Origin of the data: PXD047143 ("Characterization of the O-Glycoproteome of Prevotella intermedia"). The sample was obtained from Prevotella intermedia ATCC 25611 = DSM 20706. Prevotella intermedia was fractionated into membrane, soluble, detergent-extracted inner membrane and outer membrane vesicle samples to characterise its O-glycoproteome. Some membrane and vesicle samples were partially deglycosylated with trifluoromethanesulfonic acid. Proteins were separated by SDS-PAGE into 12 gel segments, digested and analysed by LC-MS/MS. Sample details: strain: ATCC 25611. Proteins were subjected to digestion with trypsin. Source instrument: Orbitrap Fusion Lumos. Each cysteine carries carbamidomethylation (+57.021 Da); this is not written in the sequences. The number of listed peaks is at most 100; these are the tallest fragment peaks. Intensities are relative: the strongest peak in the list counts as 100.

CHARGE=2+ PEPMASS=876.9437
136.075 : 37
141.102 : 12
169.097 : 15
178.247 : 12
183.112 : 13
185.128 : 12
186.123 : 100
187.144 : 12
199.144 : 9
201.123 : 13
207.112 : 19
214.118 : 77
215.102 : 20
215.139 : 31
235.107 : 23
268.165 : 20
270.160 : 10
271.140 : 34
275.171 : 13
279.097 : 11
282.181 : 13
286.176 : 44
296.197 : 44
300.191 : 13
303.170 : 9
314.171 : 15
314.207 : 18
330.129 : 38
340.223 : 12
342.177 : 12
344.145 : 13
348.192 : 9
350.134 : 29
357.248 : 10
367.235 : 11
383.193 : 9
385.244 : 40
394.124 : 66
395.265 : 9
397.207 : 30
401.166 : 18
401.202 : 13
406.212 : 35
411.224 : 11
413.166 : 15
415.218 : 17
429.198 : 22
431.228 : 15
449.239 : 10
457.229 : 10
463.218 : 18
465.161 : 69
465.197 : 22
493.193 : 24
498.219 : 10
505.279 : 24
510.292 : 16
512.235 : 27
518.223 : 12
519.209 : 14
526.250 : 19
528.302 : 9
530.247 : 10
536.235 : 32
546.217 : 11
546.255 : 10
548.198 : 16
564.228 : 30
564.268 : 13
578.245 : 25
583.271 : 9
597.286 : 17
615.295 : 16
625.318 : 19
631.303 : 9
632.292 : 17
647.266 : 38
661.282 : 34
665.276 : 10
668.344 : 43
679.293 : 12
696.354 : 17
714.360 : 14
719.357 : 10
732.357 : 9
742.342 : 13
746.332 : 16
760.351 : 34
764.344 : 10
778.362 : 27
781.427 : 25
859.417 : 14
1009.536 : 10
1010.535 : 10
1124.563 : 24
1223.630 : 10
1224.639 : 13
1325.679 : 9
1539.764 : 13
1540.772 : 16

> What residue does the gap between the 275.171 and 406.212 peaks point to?
The spacing of 131.041 matches methionine (M), whose residue mass is 131.040.

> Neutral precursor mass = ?
1751.873 Da, where the mass equals 2 times (m/z − 1.00728).

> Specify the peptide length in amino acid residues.
16 residues in total.

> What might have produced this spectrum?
{"NVGASTVDEVIYVMQK": 0.99}

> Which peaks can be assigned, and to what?
136.075 imm Y
186.123 a2
214.118 b2
271.140 b3
275.171 y2
342.177 b4
344.145 int(VDE)
406.212 y3
457.229 int(DEVI)
505.279 y4
668.344 y5
781.427 y6
1009.536 y8
1010.535 y8+i
1124.563 y9
1223.630 y10
1224.639 y10+i
1539.764 y14
1540.772 y14+i

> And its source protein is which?
Cell surface protein (CUB97_10955, A0A2M8M4K3), residues 1046 to 1061; it is shared, with other genes numbering 2.

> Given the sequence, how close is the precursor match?
The calculated value is m/z 876.9455, and the resulting error is -2.0 ppm.